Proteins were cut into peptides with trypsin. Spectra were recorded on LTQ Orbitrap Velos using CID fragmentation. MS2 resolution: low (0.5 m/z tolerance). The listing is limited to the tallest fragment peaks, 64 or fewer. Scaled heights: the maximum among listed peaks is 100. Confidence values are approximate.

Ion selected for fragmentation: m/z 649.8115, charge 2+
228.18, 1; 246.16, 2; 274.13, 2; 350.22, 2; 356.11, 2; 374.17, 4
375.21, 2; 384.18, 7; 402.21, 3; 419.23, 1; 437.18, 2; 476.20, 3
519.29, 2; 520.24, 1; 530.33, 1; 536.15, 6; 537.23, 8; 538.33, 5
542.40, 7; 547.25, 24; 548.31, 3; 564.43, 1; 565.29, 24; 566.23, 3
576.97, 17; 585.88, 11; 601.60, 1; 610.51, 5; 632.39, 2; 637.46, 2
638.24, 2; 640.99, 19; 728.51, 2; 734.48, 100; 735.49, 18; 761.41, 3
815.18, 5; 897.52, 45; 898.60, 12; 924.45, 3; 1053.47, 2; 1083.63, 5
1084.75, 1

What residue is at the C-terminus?
Arginine, symbol R.

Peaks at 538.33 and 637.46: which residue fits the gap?
gap=99.13; residue=valine (V); residue mass=99.07

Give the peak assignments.
228.18 y(2)-H2O, 246.16 y(2), 374.17 a(4), 375.21 y(3), 384.18 b(4)-H2O, 402.21 b(4), 537.23 a(5), 538.33 y(4), 542.40 y(8)++, 547.25 b(5)-H2O, 565.29 b(5), 566.23 b(5) 13C, 576.97 y(9)-H2O++, 585.88 y(9)++, 637.46 y(5), 640.99 parent-H2O++, 734.48 y(6), 735.49 y(6) 13C, 761.41 b(7), 897.52 y(7), 898.60 y(7) 13C, 924.45 b(8), 1053.47 b(9), 1083.63 y(8), 1084.75 y(8) 13C

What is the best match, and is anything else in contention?
GASWYPVYEAR
Confidence in the match: 0.99

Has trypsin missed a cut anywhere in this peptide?
No, none.

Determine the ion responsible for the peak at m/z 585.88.
m/z 585.88 is due to y(9)++, that is, the last 9 residues (SWYPVYEAR), charge 2+.

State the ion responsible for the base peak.
At m/z 734.48: y(6), corresponding to the last 6 residues (PVYEAR), charge 1+.

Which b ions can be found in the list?
b4, b5, b7, b8 and b9.